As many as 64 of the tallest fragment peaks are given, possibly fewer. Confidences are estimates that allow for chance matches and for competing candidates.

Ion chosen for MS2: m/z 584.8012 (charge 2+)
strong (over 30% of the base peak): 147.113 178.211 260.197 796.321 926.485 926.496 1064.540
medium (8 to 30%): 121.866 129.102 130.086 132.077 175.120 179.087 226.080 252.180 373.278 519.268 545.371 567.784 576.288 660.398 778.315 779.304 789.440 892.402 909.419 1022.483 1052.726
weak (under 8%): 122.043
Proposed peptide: NQHEN[Deamidated]TALLK [confident, 98%]
Formula: C49H81N15O18 | Calculated mass: 1167.5884 Da | Precursor mass error: -0.5 ppm | Backbone bonds with an ion: 7 of 9 | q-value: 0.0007 | Neutral mass: 1167.588 Da | Stretches of unproven order: N1-Q2, T6-A7
Matched peaks:
  129.102 y(1)-H2O
  130.086 y(1)-NH3
  147.113 y(1)
  226.080 b(2)-NH3
  260.197 y(2)
  373.278 y(3)
  519.268 y(9)-NH3++
  545.371 y(5)
  576.288 precursor-NH3++
  660.398 y(6)
  778.315 b(7)-H2O
  779.304 b(7)-NH3
  789.440 y(7)
  796.321 b(7)
  909.419 b(8)
  926.496 y(8)
  1022.483 b(9)

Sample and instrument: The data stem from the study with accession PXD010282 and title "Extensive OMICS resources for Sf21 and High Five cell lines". The study covers Spodoptera frugiperda and Trichoplusia ni. Sample details: strain: High Five; material: cells; extract: tryptic peptides, high pH reversed-phase prefractionated; method: MaxQuant Andromeda peak list, HCD FTMS. Peptides were generated by digestion with trypsin. Fragment m/z values are singly charged equivalents where a charge could be assigned, and as recorded otherwise.